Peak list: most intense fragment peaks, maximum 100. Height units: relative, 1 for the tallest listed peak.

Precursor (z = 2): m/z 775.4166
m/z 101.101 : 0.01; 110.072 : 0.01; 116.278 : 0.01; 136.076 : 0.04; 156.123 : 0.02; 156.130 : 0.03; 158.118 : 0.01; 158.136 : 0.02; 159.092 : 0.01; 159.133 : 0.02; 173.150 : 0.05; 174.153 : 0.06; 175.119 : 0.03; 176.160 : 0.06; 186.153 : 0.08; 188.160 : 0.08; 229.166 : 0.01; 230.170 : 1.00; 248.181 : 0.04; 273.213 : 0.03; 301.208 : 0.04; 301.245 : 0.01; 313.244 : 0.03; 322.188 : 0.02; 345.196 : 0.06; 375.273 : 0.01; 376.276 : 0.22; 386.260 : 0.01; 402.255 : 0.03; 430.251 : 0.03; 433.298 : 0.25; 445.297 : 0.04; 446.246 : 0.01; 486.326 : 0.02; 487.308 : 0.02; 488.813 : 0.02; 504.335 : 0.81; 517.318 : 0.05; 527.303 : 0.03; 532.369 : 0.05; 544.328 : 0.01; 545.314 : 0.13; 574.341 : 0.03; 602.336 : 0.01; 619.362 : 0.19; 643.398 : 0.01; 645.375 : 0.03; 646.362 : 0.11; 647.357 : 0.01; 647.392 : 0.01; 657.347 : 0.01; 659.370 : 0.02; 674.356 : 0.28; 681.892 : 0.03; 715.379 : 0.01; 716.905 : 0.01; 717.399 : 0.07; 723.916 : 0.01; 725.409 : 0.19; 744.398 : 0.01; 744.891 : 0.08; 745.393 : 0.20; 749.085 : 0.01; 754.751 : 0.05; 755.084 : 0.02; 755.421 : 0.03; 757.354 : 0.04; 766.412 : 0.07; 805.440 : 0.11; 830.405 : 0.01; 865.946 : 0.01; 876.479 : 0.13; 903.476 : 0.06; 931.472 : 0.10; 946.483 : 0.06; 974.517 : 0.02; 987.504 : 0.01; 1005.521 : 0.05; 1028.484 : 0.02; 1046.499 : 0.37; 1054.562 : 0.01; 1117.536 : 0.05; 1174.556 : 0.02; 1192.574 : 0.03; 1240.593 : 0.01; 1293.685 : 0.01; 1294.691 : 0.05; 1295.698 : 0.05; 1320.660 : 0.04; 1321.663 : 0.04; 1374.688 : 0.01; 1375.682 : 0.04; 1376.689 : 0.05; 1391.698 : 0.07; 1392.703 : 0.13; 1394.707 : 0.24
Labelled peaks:
* 376.276 = y(1)+ +K(+229.16)
* 433.298 = y(2)+ +G
* 504.335 = y(3)+ +A
* 619.362 = y(4)+ +D
* 805.440 = y(5)+ +W
* 876.479 = y(6)+ +A
* 1005.521 = y(7)+ +E
* 545.314 = b(2)+ +(+229.16)-SK(+100.02)
* 674.356 = b(3)+ +E
* 745.393 = b(4)+ +A
* 931.472 = b(5)+ +W
* 1046.499 = b(6)+ +D
* 1117.536 = b(7)+ +A
* 1174.556 = b(8)+ +G
* 486.326 = y(3)-H2O+
* 487.308 = y(3)-NH3+
* 602.336 = y(4)-NH3+
* 987.504 = y(7)-H2O+
* 527.303 = b(2)-H2O+
* 1028.484 = b(6)-H2O+
* 517.318 = a(2)+
* 646.362 = a(3)+
* 717.399 = a(4)+
* 903.476 = a(5)+
* 766.412 = precursor-H2O++
* 159.092 = immonium W
* 230.170 = intact tag
Rank 1: (+229.16)-SK(+100.02)EAWDAGK(+229.16)
Estimated confidence: 0.90
Next best: none
Modifications: a TMT 6/10/11-plex tag on the N-terminus, succinylation on K2 and a TMT 6/10/11-plex tag on K9
Elemental formula: C63[13C]8H110N14[15N]2O22
Precursor error: -0.2 ppm
Matched intensity: 64%
Taxon: Mus musculus

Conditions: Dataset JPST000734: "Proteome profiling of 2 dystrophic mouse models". Sampled organism(s): Mus musculus. Conditions of this sample: strain: C57BL/6 background; material: tibialis anterior muscle; health: mixed: healthy and Duchenne muscular dystrophy models; time: 80 weeks of age; multiplexed genotypes: wild type, mdx, mdx52 (3 mice each); fraction: IEF fraction 25. Protease: trypsin. MS2 spectra: HCD, acquired on Q Exactive.